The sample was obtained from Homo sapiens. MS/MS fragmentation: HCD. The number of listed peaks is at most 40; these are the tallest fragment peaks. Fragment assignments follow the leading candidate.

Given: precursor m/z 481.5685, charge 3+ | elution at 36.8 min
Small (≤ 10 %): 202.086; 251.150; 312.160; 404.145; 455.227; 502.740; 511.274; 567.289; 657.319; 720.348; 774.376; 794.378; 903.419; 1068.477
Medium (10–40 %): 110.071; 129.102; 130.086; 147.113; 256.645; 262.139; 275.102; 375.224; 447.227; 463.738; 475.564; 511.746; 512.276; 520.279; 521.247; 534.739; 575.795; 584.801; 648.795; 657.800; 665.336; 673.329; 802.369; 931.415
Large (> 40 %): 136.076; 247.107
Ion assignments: 147.113 y1 | 262.139 y2 | 375.224 y3 | 256.645 y4²⁺ | 463.738 y7²⁺ | 520.279 y8²⁺ | 584.801 y9²⁺ | 275.102 b2 | 404.145 b3 | 673.329 b5 | 802.369 b6 | 931.415 b7 | 1068.477 b8 | 534.739 b8²⁺ | 648.795 b10²⁺ | 129.102 y1-H2O | 130.086 y1-NH3 | 312.160 y5-H2O²⁺ | 455.227 y7-NH3²⁺ | 511.274 y8-H2O²⁺ | 575.795 y9-H2O²⁺ | 247.107 a2 | 774.376 a6 | 903.419 a7 | 475.564 prec-H2O³⁺ | 251.150 internal HI | 110.071 imm H | 136.076 imm Y
Likeliest peptide: [-17.0265]-QYELREEHIDK
Confidence: 0.50
Next best: [-17.0265]-QYELREEHLDK (0.50)
The sequence fits with Ile and with Leu.